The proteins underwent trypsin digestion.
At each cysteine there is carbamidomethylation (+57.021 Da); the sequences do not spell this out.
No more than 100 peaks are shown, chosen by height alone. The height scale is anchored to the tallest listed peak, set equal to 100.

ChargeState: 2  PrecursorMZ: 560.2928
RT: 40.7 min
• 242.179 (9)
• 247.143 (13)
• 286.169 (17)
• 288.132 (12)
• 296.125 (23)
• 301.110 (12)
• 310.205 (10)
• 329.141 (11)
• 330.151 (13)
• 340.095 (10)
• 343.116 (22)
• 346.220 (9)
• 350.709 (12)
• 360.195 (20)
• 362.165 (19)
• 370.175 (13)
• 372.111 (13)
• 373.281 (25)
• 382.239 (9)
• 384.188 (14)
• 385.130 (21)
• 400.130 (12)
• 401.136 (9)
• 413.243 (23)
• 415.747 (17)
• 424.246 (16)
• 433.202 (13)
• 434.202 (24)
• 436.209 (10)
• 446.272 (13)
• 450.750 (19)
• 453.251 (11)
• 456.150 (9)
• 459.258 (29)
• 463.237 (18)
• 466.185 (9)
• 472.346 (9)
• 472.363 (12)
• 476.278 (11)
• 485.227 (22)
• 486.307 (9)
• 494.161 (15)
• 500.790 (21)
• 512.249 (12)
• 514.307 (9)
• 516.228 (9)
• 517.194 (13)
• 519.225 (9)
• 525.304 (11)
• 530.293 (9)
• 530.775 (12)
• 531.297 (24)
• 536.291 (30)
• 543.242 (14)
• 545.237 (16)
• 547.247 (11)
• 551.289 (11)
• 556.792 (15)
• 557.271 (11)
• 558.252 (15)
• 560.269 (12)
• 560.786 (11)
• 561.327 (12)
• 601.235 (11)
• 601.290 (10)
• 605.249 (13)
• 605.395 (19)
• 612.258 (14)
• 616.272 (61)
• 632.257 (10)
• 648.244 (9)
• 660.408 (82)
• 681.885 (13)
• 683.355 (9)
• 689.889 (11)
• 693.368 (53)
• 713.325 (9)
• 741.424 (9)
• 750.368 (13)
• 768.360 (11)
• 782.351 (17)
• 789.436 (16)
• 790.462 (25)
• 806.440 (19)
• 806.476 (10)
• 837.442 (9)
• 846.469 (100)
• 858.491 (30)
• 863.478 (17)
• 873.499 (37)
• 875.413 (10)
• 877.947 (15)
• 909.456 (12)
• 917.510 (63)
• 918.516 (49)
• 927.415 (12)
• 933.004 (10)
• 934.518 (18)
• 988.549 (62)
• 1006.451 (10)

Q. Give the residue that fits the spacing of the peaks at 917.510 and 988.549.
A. A residue mass of 71.037, that of alanine (A), matches the observed gap of 71.039.

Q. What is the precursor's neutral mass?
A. That works out to 1118.571 Da: (m/z − 1.00728) × 2.

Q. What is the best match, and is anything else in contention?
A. MAAGEGMVLLK
Est. probability: 0.99

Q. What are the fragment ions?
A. y3 (373.28) | y4 (472.35) | y6 (660.41) | y8 (846.47) | y9 (917.51) | y9^2 (459.26) | y10 (988.55) | b7 (648.24) | y9-NH3^2 (450.75) | precursor-H2O^2 (551.29) | y9+i (918.52)

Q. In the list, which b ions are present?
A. b7.